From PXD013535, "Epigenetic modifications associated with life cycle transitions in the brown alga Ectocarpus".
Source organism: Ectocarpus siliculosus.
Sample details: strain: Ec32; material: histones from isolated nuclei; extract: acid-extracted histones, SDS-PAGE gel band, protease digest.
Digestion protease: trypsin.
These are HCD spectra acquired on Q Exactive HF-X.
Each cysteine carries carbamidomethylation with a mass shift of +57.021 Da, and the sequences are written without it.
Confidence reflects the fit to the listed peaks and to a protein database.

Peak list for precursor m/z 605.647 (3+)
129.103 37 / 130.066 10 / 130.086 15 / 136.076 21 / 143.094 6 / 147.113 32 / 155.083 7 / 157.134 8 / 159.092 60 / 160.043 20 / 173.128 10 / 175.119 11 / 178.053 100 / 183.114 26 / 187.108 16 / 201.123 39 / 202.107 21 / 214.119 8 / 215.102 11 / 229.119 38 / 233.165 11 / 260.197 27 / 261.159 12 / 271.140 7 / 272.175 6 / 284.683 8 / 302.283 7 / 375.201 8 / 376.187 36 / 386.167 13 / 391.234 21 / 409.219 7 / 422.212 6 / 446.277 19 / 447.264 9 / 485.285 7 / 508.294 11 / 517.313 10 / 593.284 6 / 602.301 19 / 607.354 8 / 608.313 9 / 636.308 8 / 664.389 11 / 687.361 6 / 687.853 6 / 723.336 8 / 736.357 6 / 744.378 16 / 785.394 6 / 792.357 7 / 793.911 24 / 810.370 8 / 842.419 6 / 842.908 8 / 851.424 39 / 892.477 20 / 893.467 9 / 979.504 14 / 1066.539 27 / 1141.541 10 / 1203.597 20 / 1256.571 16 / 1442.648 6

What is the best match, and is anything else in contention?
IDVNGLHSSPMFAWLK, confident, 99%

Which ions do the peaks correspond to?
147.113: y1, 260.197: y2, 446.277: y3, 517.313: y4, 664.389: y5, 892.477: y7, 979.504: y8, 1066.539: y9, 1203.597: y10, 602.301: y10++, 687.361: y12++, 744.378: y13++, 793.911: y14++, 851.424: y15++, 229.119: b2, 375.201: b7++, 129.103: y1-H2O, 130.086: y1-NH3, 785.394: y14-NH3++, 842.419: y15-H2O++, 842.908: y15-NH3++, 201.123: a2, 187.108: int. DV-CO, 214.119: int. VN, 215.102: int. DV, 271.140: int. VNG, 386.167: int. DVNG, 422.212: int. NGLH, 159.092: W immonium